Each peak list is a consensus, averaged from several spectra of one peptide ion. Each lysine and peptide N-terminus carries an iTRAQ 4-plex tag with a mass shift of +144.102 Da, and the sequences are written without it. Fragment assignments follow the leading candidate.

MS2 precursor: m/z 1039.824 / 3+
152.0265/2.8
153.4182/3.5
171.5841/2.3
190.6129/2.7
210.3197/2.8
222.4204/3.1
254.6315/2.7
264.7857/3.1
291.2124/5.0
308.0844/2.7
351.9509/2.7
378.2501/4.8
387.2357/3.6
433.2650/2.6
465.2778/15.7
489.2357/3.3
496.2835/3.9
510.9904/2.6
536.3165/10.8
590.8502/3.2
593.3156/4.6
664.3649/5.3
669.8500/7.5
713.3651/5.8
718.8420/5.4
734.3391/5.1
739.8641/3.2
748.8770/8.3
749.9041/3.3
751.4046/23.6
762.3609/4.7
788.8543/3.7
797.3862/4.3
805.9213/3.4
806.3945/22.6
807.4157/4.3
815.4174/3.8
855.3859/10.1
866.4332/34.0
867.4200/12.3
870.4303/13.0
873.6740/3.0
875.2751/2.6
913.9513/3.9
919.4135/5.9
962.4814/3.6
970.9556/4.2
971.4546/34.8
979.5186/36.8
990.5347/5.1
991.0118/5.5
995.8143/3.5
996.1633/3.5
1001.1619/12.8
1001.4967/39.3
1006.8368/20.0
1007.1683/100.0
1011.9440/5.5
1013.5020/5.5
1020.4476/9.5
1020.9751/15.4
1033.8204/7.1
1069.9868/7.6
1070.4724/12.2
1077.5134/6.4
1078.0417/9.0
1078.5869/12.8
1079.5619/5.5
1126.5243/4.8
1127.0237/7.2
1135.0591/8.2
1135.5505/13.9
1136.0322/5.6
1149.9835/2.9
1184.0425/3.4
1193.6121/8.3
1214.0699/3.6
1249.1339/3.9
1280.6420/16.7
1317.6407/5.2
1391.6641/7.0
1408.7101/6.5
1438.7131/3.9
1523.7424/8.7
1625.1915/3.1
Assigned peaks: 291.2124 y1 +K, 378.2501 y2 +S, 465.2778 y3 +S, 536.3165 y4 +A, 664.3649 y5 +Q, 751.4046 y6 +S, 866.4332 y7 +D, 979.5186 y8 +I, 1078.5869 y9 +V, 1193.6121 y10 +D, 1280.6420 y11 +S, 1408.7101 y12 +Q, 1214.0699 y20^2, 387.2357 b2 +LE, 718.8420 b9^2, 762.3609 b10^2 +S, 855.3859 b12^2 +AD, 919.4135 b13^2 +Q, 1020.4476 b15^2 +SD, 1069.9868 b16^2 +V, 1126.5243 b17^2 +I, 1184.0425 b18^2 +D, 962.4814 y8-17, 1391.6641 y12-17, 593.3156 b4-98, 433.2650 b5-98^2, 669.8500 b9-98^2, 713.3651 b10-98^2, 748.8770 b11-98^2, 788.8543 b11-18^2, 806.3945 b12-98^2, 870.4303 b13-98^2, 913.9513 b14-98^2, 971.4546 b15-98^2, 1011.9440 b15-17^2, 1020.9751 b16-98^2, 1077.5134 b17-98^2, 1135.0591 b18-98^2, 1007.1683 prec-98^3, 1033.8204 prec-18^3, 1070.4724 b16^2 isotope, 1127.0237 b17^2 isotope, 1135.5505 b18-98^2 isotope
First choice: LEHS(ph)KESQESADQSDVIDSQASSK
Conf.: 0.90
Could also be: LEHSKES(ph)QESADQSDVIDSQASSK (prob. 0.10)
Modifications: phosphorylation on S4
Formula: C116[13C]9H206N34[15N]3O53P
Monoisotopic mass: 3116.4512 Da
Cleavages seen: 16 of 23
From protein: Osteopontin (Spp1, P10923)
Residues: 225-248
Species: Mus musculus

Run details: The material is from Mus musculus. The data were collected using HCD fragmentation.